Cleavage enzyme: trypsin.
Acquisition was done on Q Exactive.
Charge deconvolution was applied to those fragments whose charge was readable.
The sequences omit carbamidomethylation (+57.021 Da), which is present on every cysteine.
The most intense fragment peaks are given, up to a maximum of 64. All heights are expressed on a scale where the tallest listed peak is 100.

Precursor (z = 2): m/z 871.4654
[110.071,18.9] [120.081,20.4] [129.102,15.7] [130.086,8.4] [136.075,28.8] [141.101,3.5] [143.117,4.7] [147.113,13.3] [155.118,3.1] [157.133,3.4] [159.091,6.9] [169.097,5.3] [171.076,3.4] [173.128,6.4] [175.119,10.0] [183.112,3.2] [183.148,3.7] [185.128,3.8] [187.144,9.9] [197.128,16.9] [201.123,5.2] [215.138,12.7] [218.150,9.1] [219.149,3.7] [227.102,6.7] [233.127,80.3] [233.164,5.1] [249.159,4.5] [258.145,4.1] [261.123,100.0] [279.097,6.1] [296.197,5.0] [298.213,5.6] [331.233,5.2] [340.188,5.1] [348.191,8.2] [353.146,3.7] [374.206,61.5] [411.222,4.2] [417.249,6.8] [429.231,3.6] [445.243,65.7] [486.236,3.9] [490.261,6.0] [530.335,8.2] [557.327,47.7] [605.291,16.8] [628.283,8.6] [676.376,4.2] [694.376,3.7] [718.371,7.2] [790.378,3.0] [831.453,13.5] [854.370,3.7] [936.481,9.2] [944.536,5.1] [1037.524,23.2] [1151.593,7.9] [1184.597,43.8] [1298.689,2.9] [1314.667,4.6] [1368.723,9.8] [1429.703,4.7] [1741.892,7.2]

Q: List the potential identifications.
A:
- PYLAIFTGNAHPELAK, firm, 99%

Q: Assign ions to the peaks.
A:
110.07 imm(H)
120.08 imm(F)
129.10 y1-H2O
130.09 y1-NH3
136.08 imm(Y)
147.11 y1
157.13 int LA-CO
185.13 int LA
201.12 y2-NH3
218.15 y2
227.10 int PE
233.13 a2
261.12 b2
298.21 int LAI
331.23 y3
340.19 int PEL
348.19 int YLA
374.21 b3
411.22 int PELA
417.25 a4
445.24 b4
557.33 y5
676.38 y6-H2O
936.48 y9
1037.52 y10
1184.60 y11
1368.72 y13